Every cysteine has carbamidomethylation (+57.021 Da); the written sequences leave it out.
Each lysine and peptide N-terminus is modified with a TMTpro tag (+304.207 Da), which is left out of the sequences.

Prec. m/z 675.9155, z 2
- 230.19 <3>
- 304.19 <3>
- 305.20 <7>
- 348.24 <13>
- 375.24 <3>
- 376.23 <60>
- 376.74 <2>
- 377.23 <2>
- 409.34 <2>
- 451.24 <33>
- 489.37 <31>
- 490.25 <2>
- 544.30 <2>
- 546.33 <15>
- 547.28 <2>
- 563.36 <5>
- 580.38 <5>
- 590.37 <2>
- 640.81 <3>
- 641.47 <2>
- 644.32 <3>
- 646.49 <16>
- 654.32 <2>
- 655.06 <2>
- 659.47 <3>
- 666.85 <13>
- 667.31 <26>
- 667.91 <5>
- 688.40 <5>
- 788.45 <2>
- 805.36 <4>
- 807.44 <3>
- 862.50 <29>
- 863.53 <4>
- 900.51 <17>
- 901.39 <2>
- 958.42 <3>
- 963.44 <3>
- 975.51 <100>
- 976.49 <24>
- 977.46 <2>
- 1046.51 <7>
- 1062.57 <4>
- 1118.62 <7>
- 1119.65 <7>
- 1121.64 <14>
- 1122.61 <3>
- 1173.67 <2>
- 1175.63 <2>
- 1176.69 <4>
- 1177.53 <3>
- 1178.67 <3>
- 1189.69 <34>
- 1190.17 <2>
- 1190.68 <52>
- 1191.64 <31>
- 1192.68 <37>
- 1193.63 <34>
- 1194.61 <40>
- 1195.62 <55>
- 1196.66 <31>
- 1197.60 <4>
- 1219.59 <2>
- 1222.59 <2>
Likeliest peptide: ALGQPEK, probability 98%
Chemical formula: C48[13C]14H105N11[15N]4O17
Theoretical neutral mass: 1349.8164 Da
Error: +0.0 ppm
Bonds covered: 5 of 6
Species: Streptomyces formicae
Neutral mass: 1349.816 Da
Stretches of unproven order: Q4-P5
Fragment assignments:
975.51 y6
376.23 b1
451.24 y1
489.37 b2
862.50 y5
976.49 y6 iso1
900.51 b6
646.49 a4
546.33 b3
348.24 a1
666.85 prec-18(2+)
563.36 y2-17
580.38 y2
805.36 y4
863.53 y5 iso1
659.47 y3-18
788.45 y4-17
547.28 b3 iso1
490.25 b2 iso1
901.39 b6 iso1

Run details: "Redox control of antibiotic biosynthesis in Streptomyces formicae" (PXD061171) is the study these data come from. The origin of the sample is Streptomyces formicae. Enzyme used for proteolysis: trypsin. MS instrument: Orbitrap Eclipse | fragmentation: CID. Fragments were measured at unit resolution, so match them within 0.5 m/z.